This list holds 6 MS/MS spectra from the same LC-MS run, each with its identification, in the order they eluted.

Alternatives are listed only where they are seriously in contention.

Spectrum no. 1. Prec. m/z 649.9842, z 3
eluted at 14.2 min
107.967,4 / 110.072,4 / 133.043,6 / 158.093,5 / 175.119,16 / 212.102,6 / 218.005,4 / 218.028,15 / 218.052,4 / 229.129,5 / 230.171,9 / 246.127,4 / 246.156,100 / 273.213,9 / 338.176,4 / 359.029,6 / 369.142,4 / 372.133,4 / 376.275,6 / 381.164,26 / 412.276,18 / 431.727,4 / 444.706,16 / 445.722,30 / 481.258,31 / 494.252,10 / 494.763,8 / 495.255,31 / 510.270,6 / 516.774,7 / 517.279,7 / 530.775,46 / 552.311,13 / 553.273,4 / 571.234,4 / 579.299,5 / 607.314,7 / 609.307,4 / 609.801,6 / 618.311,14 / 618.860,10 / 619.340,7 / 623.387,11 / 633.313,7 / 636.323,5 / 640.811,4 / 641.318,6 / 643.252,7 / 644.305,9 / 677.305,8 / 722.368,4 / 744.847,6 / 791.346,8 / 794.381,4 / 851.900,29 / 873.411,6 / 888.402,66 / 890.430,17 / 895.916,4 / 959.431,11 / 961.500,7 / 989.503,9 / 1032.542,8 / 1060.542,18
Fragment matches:
* 246.156 = y2
* 888.402 = y8
* 530.775 = b7^2+
* 495.255 = b6^2+
* 445.722 = b5^2+
* 851.900 = b13^2+
* 1060.542 = b7
* 890.430 = b5
* 444.706 = y8^2+
* 175.119 = y1
* 959.431 = y9
* 230.171 = intact tag
* 644.305 = prec-NH3^3+
* 989.503 = b6
* 791.346 = y7
* 1032.542 = a7
* 677.305 = y6
* 517.279 = y5
* 643.252 = internal PNC(+57.02)GVD
* 873.411 = b5-NH3
* 744.847 = b11^2+
* 212.102 = internal PN
* 133.043 = C(cam) immonium
* 579.299 = b8^2+
* 158.093 = y1-NH3
* 636.323 = b9^2+
* 229.129 = y2-NH3
* 794.381 = b12^2+
* 338.176 = b3^2+
* 372.133 = internal PNC(+57.02)
Plausible peptides:
1. (+229.16)-RC(+57.02)ETNVAPNC(+57.02)GVDAR (prob. 99%)
Modified residues: a TMT 6/10/11-plex tag on the N-terminus, carbamidomethylation on C2 and carbamidomethylation on C10; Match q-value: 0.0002; Stretches of unproven order: R1-E3, T4-N5

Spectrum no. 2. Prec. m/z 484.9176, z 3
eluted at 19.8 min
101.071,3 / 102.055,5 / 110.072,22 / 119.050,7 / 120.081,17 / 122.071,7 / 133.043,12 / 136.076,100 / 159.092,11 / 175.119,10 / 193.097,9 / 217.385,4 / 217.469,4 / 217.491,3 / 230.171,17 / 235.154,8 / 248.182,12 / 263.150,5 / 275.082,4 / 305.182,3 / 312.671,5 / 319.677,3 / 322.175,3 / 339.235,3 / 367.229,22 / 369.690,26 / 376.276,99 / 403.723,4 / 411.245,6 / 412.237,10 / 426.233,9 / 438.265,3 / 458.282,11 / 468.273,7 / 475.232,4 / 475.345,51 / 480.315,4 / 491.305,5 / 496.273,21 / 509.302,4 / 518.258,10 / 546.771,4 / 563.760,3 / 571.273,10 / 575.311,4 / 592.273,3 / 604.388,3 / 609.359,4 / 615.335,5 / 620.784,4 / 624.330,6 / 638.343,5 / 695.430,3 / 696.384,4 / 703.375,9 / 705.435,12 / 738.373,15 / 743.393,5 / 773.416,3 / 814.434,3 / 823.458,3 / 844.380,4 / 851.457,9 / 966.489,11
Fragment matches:
* 367.229 = b1
* 110.072 = H immonium
* 230.171 = intact tag
* 133.043 = C(cam) immonium
* 159.092 = W immonium
* 571.273 = y4
* 175.119 = y1
* 411.245 = y3
* 102.055 = E immonium
* 696.384 = b4
* 609.359 = b3
* 844.380 = y6
* 480.315 = b2
* 305.182 = b3^2+
* 339.235 = a1
Plausible peptides:
1. (+229.16)-HLESWC(+57.02)VHR (prob. 90%)
Modified residues: a TMT 6/10/11-plex tag on the N-terminus and carbamidomethylation on C6; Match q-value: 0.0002; Stretches of unproven order: V7-H8
Probable co-eluting peptide: (+229.16)-HEQNIDC(+57.02)GGGYVK(+229.16)/4 at m/z 484.50, with y1 376.276, y2 475.345, b2 496.273, b3 624.330, y4 695.430, b4 738.373, b5 851.457, b6 966.489

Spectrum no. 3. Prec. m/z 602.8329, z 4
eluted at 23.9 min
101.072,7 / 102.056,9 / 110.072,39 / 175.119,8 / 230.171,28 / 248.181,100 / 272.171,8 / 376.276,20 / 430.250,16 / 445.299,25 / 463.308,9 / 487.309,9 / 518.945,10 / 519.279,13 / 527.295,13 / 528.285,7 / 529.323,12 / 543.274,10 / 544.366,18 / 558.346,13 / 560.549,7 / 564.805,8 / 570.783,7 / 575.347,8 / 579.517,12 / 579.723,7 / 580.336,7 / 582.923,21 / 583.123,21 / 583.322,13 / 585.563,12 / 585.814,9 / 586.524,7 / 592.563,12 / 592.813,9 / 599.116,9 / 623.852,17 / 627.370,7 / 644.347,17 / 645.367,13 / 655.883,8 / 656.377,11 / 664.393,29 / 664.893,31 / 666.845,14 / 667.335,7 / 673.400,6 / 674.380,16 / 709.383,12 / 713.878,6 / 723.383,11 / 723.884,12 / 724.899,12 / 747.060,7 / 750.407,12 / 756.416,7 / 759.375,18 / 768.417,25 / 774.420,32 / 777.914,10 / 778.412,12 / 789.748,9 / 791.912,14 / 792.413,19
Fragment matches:
* 774.420 = b6
* 230.171 = intact tag
* 768.417 = y13^2+
* 623.852 = y10^2+
* 674.380 = y11^2+
* 527.295 = y5
* 558.346 = b4
* 724.899 = y12^2+
* 102.056 = E immonium
* 487.309 = b3
* 175.119 = y1
* 627.370 = b5-H2O
* 756.416 = b6-H2O
* 580.336 = y9^2+
Plausible peptides:
1. (+229.16)-ASVASEVSTTSSTSK(+229.16)PPTGR (prob. 99%)
Modified residues: a TMT 6/10/11-plex tag on the N-terminus and a TMT 6/10/11-plex tag on K15; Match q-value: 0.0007; Stretches of unproven order: A1-V3, S5-E6, S12-K15, P16-G19

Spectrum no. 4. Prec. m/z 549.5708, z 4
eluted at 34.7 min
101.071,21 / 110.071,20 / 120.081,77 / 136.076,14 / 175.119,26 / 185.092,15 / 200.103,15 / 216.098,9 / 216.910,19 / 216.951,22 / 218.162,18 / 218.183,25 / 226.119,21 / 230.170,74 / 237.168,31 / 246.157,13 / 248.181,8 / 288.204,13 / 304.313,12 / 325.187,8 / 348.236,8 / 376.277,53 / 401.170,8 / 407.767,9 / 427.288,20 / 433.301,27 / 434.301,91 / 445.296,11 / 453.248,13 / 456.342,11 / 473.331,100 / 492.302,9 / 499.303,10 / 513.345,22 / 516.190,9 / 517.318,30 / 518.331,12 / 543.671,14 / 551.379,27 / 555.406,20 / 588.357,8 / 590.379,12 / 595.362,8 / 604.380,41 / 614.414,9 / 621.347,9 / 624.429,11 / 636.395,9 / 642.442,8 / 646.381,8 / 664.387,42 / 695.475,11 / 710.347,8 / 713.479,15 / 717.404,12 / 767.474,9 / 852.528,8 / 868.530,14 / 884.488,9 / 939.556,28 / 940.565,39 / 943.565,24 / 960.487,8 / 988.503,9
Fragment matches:
* 473.331 = y2
* 120.081 = F immonium
* 230.170 = intact tag
* 376.277 = y1
* 664.387 = b4
* 604.380 = b7^2+
* 237.168 = y2^2+
* 517.318 = b3
* 499.303 = b3-H2O
* 636.395 = a4
* 401.170 = internal PSTD
* 588.357 = y3
* 646.381 = b4-H2O
Plausible peptides:
1. (+229.16)-VTSFVSK(+229.16)PSTDDPK(+229.16) (prob. 90%)
Modified residues: a TMT 6/10/11-plex tag on the N-terminus, a TMT 6/10/11-plex tag on K7 and a TMT 6/10/11-plex tag on K14; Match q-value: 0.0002; Stretches of unproven order: V1-S3, V5-K7, P8-D11

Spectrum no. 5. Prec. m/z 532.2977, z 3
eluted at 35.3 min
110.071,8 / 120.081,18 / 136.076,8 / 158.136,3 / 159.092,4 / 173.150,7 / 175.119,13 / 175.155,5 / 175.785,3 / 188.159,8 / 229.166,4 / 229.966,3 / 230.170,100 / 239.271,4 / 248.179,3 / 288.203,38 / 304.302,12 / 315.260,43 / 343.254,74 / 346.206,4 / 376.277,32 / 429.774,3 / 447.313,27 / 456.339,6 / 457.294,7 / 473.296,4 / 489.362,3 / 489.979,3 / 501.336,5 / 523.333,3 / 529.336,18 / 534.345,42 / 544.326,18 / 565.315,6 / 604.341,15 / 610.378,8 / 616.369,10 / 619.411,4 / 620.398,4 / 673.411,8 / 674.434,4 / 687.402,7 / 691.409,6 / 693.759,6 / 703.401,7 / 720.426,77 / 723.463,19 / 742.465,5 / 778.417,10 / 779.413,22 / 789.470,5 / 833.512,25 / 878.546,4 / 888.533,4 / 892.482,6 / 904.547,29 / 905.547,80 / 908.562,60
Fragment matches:
* 230.170 = intact tag
* 544.326 = b4
* 120.081 = F immonium
* 604.341 = y6
* 175.119 = y1
* 778.417 = b6
* 703.401 = y7
* 892.482 = b7
* 691.409 = b5
* 473.296 = b3
Plausible peptides:
1. (+229.16)-ATAAFSNVGTAISR (prob. 90%)
Modified residues: a TMT 6/10/11-plex tag on the N-terminus; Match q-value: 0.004; Stretches of unproven order: A1-A3, G9-S13

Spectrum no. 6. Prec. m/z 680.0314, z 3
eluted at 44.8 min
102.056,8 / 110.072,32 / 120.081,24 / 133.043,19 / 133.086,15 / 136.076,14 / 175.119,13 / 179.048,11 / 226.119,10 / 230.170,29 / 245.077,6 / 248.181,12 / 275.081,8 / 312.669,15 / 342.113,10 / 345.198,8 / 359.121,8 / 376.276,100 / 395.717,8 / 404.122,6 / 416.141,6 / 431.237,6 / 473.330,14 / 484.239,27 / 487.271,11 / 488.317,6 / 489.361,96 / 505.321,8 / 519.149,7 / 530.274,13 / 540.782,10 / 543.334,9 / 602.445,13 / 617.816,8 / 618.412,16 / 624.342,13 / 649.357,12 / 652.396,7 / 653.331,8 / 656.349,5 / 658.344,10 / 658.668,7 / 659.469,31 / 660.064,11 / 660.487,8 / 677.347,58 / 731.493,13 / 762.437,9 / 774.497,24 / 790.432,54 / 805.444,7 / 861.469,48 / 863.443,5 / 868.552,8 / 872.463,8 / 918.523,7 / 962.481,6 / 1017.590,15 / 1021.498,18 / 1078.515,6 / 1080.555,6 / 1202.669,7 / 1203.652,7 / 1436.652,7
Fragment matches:
* 376.276 = y1
* 489.361 = y2
* 677.347 = b4
* 790.432 = b5
* 861.469 = b6
* 659.469 = y4
* 230.170 = intact tag
* 774.497 = y5
* 120.081 = F immonium
* 133.043 = C(cam) immonium
* 1021.498 = b7
* 1017.590 = y8
* 530.274 = b3
* 602.445 = y3
* 649.357 = a4
* 762.437 = a5
* 102.056 = E immonium
* 275.081 = internal C(+57.02)GG
* 359.121 = internal GGED
* 345.198 = b1
* 404.122 = internal C(+57.02)GGE
* 1078.515 = b8
* 245.077 = internal ED
Plausible peptides:
1. (+229.16)-DQGFIAC(+57.02)GGEDGLLK(+229.16) (prob. 99%)
Modified residues: a TMT 6/10/11-plex tag on the N-terminus, carbamidomethylation on C7 and a TMT 6/10/11-plex tag on K15; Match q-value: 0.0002; Stretches of unproven order: Q2-G3, G9-E10

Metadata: Material from Rattus norvegicus was analysed. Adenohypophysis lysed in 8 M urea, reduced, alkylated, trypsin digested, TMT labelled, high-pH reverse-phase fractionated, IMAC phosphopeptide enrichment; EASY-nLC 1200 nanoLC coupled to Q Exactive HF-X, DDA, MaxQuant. Experimental condition: material: adenohypophysis; multiplexed conditions: negative control and GnRH (gonadorelin) treated. Protein digestion was performed with trypsin. Fragmentation type: HCD.